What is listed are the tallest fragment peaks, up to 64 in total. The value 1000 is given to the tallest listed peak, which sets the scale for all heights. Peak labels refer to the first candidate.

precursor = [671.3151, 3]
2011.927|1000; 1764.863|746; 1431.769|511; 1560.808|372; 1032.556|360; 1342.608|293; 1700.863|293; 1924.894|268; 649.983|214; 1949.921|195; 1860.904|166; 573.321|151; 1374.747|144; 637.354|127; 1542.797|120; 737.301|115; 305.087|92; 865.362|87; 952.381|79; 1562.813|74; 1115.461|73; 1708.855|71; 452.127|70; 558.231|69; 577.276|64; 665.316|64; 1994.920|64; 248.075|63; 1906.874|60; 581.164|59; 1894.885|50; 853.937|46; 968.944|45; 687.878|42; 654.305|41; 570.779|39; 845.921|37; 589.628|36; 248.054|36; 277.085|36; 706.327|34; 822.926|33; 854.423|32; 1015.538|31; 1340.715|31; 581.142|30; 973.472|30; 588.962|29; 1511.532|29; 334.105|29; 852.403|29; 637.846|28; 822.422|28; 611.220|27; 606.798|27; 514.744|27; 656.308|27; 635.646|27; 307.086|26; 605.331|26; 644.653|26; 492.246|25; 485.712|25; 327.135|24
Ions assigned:
2011.927,precursor
1764.863,y16
1431.769,y13
1560.808,y14
1032.556,y9
1700.863,y16-64
1924.894,y17
649.983,precursor-64^3
1860.904,y17-64
573.321,y10^2
1374.747,y12
637.354,y11^2
1542.797,y14-18
305.087,b3
452.127,b4
665.316,precursor-18^3
1906.874,y17-18
581.164,b5
687.878,y12^2
845.921,y15-17^2
277.085,internal M[Oxidation]E
822.926,y15-64^2 iso1
854.423,y15^2
1015.538,y9-17
588.962,y16^3
334.105,internal GM[Oxidation]E
822.422,y15-64^2
Peptide: SC[Carbamidomethyl]GM[Oxidation]EGTQLPSTTAFRPR
Conf.: 0.99
Mass error: -0.8 ppm | Cleavages seen: 9 of 17 | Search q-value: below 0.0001 | Protein: DUF4197 domain-containing protein (Amuc_0016, B2UL74) | Observed mass: 2010.923 Da | Order taken from the database: P10-R18

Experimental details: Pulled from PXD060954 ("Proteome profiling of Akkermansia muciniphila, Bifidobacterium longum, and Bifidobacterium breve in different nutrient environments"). The sample was sourced from Akkermansia muciniphila ATCC BAA-835. Sample details: strain: ATCC BAA-835; treatment: monoculture; medium: BHI base medium; material: cell pellet; time: 24 h. Proteins were digested with trypsin. Spectra from timsTOF Pro.